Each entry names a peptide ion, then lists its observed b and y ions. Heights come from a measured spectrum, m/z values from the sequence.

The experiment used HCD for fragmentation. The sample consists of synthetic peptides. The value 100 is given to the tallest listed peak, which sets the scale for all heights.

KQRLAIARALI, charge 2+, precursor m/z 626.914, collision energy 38
```
mz = 132.102, int = 28, id = y1
mz = 245.186, int = 31, id = y2
mz = 257.161, int = 8, id = b2
mz = 355.737, int = 11, id = b6++
mz = 391.256, int = 19, id = b7++
mz = 413.262, int = 37, id = b3
mz = 469.306, int = 100, id = b8++
mz = 472.324, int = 8, id = y4
mz = 498.837, int = 28, id = y9++
mz = 504.825, int = 29, id = b9++
mz = 526.346, int = 14, id = b4
mz = 543.361, int = 37, id = y5
mz = 561.367, int = 21, id = b10++
mz = 562.867, int = 29, id = y10++
mz = 597.383, int = 22, id = b5
mz = 656.445, int = 29, id = y6
mz = 710.467, int = 29, id = b6
mz = 727.482, int = 92, id = y7
mz = 781.504, int = 26, id = b7
mz = 840.567, int = 97, id = y8
```

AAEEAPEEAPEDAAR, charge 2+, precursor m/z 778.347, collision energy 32
```
mz = 143.081, int = 10, id = b2
mz = 175.119, int = 2, id = y1
mz = 272.124, int = 12, id = b3
mz = 317.193, int = 9, id = y3
mz = 401.167, int = 15, id = b4
mz = 432.220, int = 3, id = y4
mz = 472.204, int = 8, id = b5
mz = 542.749, int = 19, id = y10++
mz = 578.267, int = 4, id = y11++
mz = 658.315, int = 22, id = y6
mz = 729.353, int = 14, id = y7
mz = 858.395, int = 9, id = y8
mz = 987.438, int = 6, id = y9
mz = 1084.491, int = 100, id = y10
mz = 1155.528, int = 13, id = y11
mz = 1284.570, int = 4, id = y12
```

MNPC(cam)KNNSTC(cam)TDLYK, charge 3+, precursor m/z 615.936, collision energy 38
```
mz = 147.113, int = 100, id = y1
mz = 246.091, int = 86, id = b2
mz = 310.176, int = 94, id = y2
mz = 423.260, int = 39, id = y3
mz = 538.287, int = 23, id = y4
mz = 639.335, int = 41, id = y5
mz = 672.317, int = 15, id = y11++
mz = 752.332, int = 21, id = y12++
mz = 799.365, int = 56, id = y6
mz = 800.858, int = 27, id = y13++
mz = 900.413, int = 48, id = y7
mz = 987.445, int = 31, id = y8
mz = 1101.488, int = 27, id = y9
mz = 1215.531, int = 39, id = y10
mz = 1343.626, int = 14, id = y11
```

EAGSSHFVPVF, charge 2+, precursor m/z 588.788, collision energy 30
```
mz = 166.086, int = 99, id = y1
mz = 201.087, int = 6, id = b2
mz = 265.155, int = 10, id = y2
mz = 358.654, int = 4, id = b7++
mz = 362.207, int = 57, id = y3
mz = 408.188, int = 12, id = b8++
mz = 456.714, int = 35, id = b9++
mz = 569.231, int = 8, id = b6
mz = 716.300, int = 38, id = b7
mz = 815.368, int = 100, id = b8
mz = 912.421, int = 7, id = b9
mz = 976.489, int = 4, id = y9
mz = 1011.489, int = 24, id = b10
```

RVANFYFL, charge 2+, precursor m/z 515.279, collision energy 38
```
mz = 132.102, int = 29, id = y1
mz = 256.177, int = 2, id = b2
mz = 279.170, int = 25, id = y2
mz = 327.214, int = 3, id = b3
mz = 441.257, int = 53, id = b4
mz = 588.325, int = 100, id = b5
mz = 751.389, int = 58, id = b6
mz = 898.457, int = 7, id = b7
```

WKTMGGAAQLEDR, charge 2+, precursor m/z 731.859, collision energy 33
```
mz = 175.119, int = 23, id = y1
mz = 290.146, int = 8, id = y2
mz = 315.182, int = 21, id = b2
mz = 416.229, int = 12, id = b3
mz = 419.188, int = 3, id = y3
mz = 532.273, int = 4, id = y4
mz = 547.270, int = 2, id = b4
mz = 638.819, int = 17, id = y12++
mz = 660.331, int = 4, id = y5
mz = 731.368, int = 41, id = y6
mz = 802.405, int = 4, id = y7
mz = 803.387, int = 3, id = b8
mz = 859.427, int = 13, id = y8
mz = 916.448, int = 43, id = y9
mz = 1047.489, int = 38, id = y10
mz = 1148.536, int = 100, id = y11
mz = 1276.631, int = 2, id = y12
```